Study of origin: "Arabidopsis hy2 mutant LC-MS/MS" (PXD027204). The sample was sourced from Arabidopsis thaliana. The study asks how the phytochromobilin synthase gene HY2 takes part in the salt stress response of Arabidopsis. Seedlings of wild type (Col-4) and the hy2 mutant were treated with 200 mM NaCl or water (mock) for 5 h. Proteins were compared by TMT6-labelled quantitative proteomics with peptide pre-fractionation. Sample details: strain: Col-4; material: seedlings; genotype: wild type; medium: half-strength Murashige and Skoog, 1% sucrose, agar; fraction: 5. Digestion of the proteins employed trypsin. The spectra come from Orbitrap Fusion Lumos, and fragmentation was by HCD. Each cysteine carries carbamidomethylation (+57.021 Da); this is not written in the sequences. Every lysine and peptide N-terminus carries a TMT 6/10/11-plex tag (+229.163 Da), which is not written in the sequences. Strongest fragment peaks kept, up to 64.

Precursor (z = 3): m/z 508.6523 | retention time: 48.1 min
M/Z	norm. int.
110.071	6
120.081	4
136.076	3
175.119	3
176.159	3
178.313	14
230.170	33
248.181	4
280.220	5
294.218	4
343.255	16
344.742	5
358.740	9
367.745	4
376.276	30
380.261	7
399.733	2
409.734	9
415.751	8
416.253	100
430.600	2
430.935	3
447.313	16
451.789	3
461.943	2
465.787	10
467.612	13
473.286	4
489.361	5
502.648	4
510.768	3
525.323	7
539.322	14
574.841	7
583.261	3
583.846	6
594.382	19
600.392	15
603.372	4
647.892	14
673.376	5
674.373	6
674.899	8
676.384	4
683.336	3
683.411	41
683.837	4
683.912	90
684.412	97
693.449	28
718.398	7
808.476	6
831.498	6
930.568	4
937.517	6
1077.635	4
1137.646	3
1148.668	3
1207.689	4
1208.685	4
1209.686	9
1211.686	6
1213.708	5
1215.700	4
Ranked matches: {"KEDVFAK": "secure"}
Formula: C62[13C]12H121N12[15N]3O18
Calculated monoisotopic mass: 1522.9328 Da
Bond coverage: 6 of 6
Identified fragments: 376.28 y1+, 447.31 y2+, 594.38 y3+, 693.45 y4+, 808.48 y5+, 937.52 y6+, 294.22 b1++, 358.74 b2++, 831.50 b3+, 416.25 b3++, 930.57 b4+, 465.79 b4++, 1077.64 b5+, 539.32 b5++, 1148.67 b6+, 574.84 b6++, 502.65 parent-H2O+++, 120.08 imm. F, 230.17 intact tag